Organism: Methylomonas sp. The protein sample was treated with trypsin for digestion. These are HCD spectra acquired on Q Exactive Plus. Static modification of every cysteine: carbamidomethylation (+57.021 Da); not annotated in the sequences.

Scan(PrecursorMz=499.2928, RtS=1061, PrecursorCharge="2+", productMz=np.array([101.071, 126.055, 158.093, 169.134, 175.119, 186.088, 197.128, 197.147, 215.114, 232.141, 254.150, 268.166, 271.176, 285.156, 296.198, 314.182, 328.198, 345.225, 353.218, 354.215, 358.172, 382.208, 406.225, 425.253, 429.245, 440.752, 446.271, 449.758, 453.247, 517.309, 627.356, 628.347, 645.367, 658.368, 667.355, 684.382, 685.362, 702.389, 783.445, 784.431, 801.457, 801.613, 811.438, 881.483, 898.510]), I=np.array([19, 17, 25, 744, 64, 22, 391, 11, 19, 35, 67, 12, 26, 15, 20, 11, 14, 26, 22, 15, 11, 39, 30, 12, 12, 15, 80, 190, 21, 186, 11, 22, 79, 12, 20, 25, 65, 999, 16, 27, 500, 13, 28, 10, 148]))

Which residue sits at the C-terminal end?
The residue is arginine (R).

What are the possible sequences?
VPVGQATLGR [99%]

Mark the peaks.
101.071 Imm-Q | 158.093 y1-NH3+ | 169.134 a2+ | 175.119 y1+ | 186.088 int GQ | 197.128 b2+ | 215.114 y2-NH3+ | 232.141 y2+ | 254.150 int PVG | 285.156 int VGQ | 296.198 b3+ | 314.182 y6-H2O++ | 328.198 y3-NH3+ | 345.225 y3+ | 353.218 b4+ | 358.172 int GQAT | 382.208 int PVGQ | 429.245 y4-NH3+ | 440.752 y9-H2O++ | 446.271 y4+ | 449.758 y9++ | 453.247 int PVGQA | 517.309 y5+ | 627.356 y6-H2O+ | 628.347 y6-NH3+ | 645.367 y6+ | 684.382 y7-H2O+ | 685.362 y7-NH3+ | 702.389 y7+ | 783.445 y8-H2O+ | 784.431 y8-NH3+ | 801.457 y8+ | 881.483 y9-NH3+ | 898.510 y9+

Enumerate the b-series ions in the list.
b2, b3 and b4.

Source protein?
ATP synthase subunit beta (atpD, A0A177MYV7, Methylomonas methanica), residues 75 to 84 (shared; other genes: 1).